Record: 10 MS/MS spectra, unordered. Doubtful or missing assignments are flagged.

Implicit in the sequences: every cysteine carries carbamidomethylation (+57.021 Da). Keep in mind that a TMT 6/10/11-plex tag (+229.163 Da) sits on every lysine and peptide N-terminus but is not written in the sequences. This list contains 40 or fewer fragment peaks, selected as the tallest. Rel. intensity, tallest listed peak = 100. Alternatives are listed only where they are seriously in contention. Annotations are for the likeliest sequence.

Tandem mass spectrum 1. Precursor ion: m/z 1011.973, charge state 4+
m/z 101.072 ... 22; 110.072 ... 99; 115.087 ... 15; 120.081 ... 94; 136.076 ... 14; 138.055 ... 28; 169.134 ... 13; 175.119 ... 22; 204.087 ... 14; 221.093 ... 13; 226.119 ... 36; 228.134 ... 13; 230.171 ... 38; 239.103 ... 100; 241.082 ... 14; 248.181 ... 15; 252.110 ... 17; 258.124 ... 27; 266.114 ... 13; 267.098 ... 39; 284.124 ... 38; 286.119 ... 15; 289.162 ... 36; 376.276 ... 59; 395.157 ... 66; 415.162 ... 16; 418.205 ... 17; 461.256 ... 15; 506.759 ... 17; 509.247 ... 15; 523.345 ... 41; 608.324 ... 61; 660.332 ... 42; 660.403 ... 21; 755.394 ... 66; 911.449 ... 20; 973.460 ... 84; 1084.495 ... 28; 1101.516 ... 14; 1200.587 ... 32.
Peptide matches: unassigned

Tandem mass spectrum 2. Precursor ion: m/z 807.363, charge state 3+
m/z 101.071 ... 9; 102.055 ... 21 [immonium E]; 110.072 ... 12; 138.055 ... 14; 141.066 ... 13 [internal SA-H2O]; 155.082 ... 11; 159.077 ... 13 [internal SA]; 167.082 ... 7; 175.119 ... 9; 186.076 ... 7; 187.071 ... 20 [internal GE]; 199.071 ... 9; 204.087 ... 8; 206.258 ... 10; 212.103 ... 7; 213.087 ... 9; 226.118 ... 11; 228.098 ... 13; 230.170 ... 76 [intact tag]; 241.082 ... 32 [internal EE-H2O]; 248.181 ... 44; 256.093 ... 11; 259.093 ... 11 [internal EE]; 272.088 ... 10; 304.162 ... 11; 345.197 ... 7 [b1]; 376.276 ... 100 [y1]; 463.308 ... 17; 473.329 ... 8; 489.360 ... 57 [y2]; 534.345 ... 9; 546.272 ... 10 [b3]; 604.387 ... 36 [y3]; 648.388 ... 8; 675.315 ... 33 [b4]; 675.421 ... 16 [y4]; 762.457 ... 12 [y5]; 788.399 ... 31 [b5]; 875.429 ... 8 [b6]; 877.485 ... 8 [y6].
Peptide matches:
- DSNELSDS[Phospho]AGEEDSADLK (85%)
- DSNELS[Phospho]DSAGEEDSADLK (15%)
The peaks do not settle the modification site.
Modifications: phosphorylation on S8

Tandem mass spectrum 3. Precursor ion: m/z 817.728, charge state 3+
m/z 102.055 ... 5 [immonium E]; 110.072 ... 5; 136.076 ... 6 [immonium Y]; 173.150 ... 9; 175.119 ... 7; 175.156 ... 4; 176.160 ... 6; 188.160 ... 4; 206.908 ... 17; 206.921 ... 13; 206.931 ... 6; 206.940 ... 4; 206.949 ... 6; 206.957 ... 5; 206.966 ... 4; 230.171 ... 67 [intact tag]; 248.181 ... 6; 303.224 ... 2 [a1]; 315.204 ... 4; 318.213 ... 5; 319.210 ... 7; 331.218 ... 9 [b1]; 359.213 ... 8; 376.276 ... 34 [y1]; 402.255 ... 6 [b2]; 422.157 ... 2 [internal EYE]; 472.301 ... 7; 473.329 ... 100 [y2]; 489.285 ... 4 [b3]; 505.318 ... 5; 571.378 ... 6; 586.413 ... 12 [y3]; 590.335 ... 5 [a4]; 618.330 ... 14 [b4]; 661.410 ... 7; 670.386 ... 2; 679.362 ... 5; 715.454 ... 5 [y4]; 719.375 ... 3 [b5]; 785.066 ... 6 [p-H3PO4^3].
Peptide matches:
- TASETRSEGS[Phospho]EYEEIPK (45%)
- TASETRS[Phospho]EGSEYEEIPK (35%)
- TASETRSEGSEY[Phospho]EEIPK (15%)
The peaks do not settle the modification site.

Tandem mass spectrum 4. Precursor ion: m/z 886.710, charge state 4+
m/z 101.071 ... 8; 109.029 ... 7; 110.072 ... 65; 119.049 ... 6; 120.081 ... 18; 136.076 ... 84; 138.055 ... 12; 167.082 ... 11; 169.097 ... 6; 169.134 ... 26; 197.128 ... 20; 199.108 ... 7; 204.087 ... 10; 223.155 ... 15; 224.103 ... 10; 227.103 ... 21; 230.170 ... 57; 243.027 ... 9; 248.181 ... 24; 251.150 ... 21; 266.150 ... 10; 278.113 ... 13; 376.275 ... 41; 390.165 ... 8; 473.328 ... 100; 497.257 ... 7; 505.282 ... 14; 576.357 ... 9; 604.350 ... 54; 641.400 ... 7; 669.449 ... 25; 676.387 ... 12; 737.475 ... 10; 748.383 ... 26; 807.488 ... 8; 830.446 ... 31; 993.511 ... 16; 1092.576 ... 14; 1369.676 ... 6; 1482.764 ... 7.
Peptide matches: no reliable match

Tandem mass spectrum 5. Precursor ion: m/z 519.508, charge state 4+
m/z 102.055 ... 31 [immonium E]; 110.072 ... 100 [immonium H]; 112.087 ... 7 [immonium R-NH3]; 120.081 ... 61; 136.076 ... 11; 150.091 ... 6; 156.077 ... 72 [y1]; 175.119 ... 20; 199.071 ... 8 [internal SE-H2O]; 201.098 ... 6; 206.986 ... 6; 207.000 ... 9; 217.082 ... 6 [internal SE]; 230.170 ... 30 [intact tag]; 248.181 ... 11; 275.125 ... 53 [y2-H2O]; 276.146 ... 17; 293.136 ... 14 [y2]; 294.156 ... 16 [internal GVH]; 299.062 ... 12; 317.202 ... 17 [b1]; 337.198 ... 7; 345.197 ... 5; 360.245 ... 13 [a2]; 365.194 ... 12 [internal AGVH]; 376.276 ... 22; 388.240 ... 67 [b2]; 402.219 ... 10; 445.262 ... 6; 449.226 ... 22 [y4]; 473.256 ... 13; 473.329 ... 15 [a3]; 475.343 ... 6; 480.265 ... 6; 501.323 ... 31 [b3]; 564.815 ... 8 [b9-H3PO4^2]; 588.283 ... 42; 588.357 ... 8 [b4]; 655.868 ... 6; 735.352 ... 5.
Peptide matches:
- SALSS[Phospho]SLRDLSEAGVHH (45%)
- SALSSS[Phospho]LRDLSEAGVHH (35%)
- SALSSSLRDLS[Phospho]EAGVHH (15%)
- SALS[Phospho]SSLRDLSEAGVHH (5%)
The peaks do not settle the modification site.

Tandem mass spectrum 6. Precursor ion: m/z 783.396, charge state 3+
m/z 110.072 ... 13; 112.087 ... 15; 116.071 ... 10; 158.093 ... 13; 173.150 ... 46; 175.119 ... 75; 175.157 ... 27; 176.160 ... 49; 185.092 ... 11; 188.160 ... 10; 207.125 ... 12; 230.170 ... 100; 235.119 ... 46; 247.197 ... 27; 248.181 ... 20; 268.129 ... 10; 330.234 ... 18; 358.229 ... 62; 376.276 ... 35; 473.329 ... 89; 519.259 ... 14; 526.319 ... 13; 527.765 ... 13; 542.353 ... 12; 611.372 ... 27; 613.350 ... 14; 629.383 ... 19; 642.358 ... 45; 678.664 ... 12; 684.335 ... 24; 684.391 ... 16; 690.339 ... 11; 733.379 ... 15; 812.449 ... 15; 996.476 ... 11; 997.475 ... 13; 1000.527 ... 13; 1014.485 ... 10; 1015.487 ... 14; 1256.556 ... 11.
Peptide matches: no reliable match

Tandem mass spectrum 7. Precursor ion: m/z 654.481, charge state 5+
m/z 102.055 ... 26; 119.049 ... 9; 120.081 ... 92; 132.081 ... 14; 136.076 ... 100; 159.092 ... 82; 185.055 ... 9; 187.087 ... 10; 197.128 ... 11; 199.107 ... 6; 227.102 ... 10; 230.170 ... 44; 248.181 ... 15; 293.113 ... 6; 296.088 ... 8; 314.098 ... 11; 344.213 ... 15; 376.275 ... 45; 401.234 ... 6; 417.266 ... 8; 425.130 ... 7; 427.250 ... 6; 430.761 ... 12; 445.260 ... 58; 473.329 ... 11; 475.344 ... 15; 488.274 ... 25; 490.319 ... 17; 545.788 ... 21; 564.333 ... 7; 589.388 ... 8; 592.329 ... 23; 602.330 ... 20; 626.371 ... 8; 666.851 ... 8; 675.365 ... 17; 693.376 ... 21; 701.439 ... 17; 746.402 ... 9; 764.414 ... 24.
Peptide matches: unknown

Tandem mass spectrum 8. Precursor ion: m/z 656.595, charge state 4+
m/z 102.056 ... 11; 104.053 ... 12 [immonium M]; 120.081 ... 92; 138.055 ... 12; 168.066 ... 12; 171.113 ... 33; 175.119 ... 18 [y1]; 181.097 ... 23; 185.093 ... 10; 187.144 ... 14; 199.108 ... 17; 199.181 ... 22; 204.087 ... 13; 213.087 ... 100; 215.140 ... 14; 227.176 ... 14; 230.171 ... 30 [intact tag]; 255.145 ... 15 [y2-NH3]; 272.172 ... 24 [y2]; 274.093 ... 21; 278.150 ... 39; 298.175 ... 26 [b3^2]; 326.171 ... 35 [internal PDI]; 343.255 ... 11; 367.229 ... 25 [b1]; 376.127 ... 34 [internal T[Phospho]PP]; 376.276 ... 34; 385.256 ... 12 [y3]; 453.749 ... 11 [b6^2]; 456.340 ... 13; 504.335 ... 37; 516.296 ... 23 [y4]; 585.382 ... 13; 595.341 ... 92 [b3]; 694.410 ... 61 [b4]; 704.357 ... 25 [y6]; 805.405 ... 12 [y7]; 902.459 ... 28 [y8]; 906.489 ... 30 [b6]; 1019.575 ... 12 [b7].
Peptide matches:
- HLDVPDIIIT[Phospho]PPTPTGMMLPR (60%)
- HLDVPDIIITPPT[Phospho]PTGMMLPR (35%)
The peaks do not settle the modification site.

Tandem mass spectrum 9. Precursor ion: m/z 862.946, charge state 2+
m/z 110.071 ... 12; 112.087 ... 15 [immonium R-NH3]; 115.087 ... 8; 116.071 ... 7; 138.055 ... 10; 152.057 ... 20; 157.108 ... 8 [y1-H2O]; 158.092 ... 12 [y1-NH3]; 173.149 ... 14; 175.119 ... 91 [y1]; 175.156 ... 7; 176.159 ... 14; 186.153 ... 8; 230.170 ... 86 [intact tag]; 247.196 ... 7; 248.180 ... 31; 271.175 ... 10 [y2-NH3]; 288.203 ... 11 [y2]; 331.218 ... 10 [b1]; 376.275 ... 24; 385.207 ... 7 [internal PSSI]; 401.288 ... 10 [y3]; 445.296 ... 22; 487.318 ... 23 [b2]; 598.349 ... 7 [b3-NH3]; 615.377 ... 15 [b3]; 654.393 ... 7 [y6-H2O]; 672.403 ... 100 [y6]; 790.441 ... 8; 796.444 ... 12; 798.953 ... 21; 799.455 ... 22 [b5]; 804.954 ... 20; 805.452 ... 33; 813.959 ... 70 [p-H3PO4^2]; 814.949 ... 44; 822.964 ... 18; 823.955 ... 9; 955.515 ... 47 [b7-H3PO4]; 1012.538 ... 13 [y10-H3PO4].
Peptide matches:
- TRQPSSS[Phospho]PSSIIR (95%)
Modifications: phosphorylation on S7

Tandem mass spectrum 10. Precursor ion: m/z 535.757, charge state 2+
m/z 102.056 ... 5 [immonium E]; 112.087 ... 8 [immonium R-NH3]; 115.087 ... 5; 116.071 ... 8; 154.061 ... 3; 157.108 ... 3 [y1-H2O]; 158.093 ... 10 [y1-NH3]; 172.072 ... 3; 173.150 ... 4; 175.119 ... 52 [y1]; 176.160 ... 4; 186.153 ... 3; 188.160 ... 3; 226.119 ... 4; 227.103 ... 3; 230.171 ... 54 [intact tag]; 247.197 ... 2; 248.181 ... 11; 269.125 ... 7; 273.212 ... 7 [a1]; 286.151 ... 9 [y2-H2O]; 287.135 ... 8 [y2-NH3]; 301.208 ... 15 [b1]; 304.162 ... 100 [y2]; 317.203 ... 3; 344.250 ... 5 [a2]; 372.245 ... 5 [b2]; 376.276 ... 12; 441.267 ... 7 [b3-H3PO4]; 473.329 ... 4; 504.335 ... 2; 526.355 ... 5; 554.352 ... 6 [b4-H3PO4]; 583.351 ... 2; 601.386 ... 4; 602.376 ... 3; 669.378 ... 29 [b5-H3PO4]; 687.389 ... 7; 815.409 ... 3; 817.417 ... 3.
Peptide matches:
- AAS[Phospho]LDER (99%)
Modifications: phosphorylation on S3

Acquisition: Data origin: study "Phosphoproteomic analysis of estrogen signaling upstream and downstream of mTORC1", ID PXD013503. The sample under study is from Homo sapiens. Mass spectrometer: Q Exactive.